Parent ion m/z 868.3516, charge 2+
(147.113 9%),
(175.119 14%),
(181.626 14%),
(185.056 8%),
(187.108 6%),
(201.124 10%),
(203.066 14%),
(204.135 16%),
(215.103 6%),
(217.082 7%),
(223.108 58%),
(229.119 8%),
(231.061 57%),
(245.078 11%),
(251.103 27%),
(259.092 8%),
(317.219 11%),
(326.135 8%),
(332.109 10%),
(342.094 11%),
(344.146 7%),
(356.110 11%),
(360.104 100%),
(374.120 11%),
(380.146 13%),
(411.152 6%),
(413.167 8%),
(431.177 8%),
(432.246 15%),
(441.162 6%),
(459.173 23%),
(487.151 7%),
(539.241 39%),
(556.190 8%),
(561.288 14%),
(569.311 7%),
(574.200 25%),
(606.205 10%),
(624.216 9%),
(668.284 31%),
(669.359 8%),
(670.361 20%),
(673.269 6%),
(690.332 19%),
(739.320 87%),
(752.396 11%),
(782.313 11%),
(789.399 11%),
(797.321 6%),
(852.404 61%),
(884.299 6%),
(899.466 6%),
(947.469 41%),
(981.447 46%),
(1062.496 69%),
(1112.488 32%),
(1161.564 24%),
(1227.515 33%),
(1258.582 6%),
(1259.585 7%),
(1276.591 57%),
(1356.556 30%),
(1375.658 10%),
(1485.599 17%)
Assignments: 175.12 = y1 | 539.24 = y4 | 668.28 = y5 | 739.32 = y6 | 852.40 = y7 | 981.45 = y8 | 1112.49 = y9 | 1227.52 = y10 | 1356.56 = y11 | 1485.60 = y12 | 251.10 = b2 | 380.15 = b3 | 624.22 = b5 | 884.30 = b7 | 606.21 = b5-H2O | 223.11 = a2 | 356.11 = EED-H2O internal | 374.12 = EED internal
Peptide: SYEEDMEIAEGC[Carbamidomethyl]FR - 99%
PTMs: carbamidomethylation on C12
Formula: C72H106N18O28S2
Backbone bonds with an ion: 10 of 13
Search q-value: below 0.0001
Precursor neutral mass: 1734.689 Da

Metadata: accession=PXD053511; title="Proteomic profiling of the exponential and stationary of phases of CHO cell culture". The sample was obtained from Cricetulus griseus. Sample conditions: strain: CHO-K1GS (non-antibody producing); material: cell pellet; medium: CD FortiCHO with 4 mM L-glutamine; treatment: cycloheximide before harvest; dose: 100 µg/ml for 5 min; time: 96 h (exponential phase). The digesting enzyme was trypsin. The spectra come from Orbitrap Eclipse, and fragmentation was by HCD.